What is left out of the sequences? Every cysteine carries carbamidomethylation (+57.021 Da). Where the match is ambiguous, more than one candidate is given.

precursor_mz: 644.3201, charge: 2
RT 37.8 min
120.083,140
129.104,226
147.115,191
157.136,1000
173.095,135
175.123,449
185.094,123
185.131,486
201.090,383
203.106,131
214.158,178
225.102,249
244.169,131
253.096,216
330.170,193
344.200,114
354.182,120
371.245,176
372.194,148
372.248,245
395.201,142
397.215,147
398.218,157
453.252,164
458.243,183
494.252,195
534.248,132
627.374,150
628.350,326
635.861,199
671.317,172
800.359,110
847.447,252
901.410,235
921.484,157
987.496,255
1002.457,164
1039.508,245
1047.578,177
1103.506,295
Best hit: AITTTEFETM(+15.99)K, 99%
Molecular formula: C55H90N12O21S
Labelled peaks: 147.115: y1 | 395.201: y3 | 671.317: y5 | 800.359: y6 | 901.410: y7 | 1002.457: y8 | 1103.506: y9 | 185.131: b2 | 129.104: y1-H2O | 1039.508: y9-CH4SO | 157.136: a2 | 120.083: Imm-F

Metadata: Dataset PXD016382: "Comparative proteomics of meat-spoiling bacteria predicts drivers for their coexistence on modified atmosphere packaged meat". Sample conditions: material: bacterial cells; medium: meat simulation medium; time: exponential growth phase. enzyme=trypsin. The instrument was Q Exactive HF-X, and the fragmentation method was HCD.